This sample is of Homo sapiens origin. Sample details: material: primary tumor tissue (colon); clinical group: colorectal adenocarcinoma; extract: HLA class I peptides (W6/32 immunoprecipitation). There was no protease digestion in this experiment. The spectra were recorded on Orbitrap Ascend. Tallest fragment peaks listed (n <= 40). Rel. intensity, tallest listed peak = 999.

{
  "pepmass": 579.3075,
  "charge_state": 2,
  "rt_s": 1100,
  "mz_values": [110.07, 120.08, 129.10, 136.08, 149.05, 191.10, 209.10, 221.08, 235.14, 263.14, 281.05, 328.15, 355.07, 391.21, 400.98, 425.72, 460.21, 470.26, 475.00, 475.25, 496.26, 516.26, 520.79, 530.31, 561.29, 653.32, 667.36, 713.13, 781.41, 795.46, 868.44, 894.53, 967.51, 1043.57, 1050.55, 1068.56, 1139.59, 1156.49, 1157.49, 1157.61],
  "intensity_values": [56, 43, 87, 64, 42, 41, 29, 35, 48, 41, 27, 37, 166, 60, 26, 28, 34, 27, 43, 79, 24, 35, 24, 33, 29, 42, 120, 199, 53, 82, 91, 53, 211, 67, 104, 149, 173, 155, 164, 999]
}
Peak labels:
Imm-H	110.07
Imm-F	120.08
y2	191.10
b6^2	391.21
b7-H2O^2	425.72
b8-H2O^2	475.25
b4	516.26
b5	653.32
b6	781.41
b7	868.44
b8	967.51
b9-H2O	1050.55
b9	1068.56
prec	1157.61
Match: FPRDHKSVTA
ID confidence: confident
Not ruled out: none in contention
Modified residues: none | Precursor mass error: +1.3 ppm | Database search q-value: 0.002 | Source protein: Pyridine nucleotide-disulfide oxidoreductase domain-containing protein 1 (PYROXD1, Q8WU10) | Species: Homo sapiens